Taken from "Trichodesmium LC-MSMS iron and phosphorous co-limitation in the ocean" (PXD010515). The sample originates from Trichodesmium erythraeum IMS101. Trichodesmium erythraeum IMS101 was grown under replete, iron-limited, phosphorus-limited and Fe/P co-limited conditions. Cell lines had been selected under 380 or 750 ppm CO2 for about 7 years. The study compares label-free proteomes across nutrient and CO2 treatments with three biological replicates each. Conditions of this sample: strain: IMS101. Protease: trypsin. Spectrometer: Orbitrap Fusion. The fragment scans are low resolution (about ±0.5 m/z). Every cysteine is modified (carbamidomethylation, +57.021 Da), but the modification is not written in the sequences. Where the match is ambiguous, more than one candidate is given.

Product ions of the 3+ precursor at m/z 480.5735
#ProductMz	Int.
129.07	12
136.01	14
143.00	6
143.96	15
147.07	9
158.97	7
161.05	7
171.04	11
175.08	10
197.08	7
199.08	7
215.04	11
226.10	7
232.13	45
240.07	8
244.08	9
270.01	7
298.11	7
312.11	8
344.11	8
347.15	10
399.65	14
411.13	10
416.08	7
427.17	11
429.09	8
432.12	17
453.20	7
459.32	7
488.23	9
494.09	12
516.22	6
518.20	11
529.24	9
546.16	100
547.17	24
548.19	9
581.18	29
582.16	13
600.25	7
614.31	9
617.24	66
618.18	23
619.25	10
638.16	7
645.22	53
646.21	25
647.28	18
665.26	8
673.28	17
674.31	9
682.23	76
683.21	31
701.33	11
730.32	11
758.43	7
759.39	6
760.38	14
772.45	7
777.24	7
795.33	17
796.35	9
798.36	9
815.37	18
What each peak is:
175.08  y1
232.13  y2
347.15  y3
494.09  y4
581.18  y5
682.23  y6
795.33  y7
244.08  b2
432.12  b4
546.16  b5
645.22  b6
758.43  b7
215.04  y2-NH3
665.26  y6-NH3
226.10  b2-H2O
129.07  a1
518.20  a5
582.16  y5 isotope
646.21  b6 isotope
683.21  y6 isotope
796.35  y7 isotope
Best hit: RSGMNVITSFDGR
Estimated probability: 99%
PTMs: none | Molecular formula: C59H98N20O20S | Theoretical neutral mass: 1438.6987 Da | Intensity explained: 51% | Taxon: Trichodesmium erythraeum | Observed mass: 1438.699 Da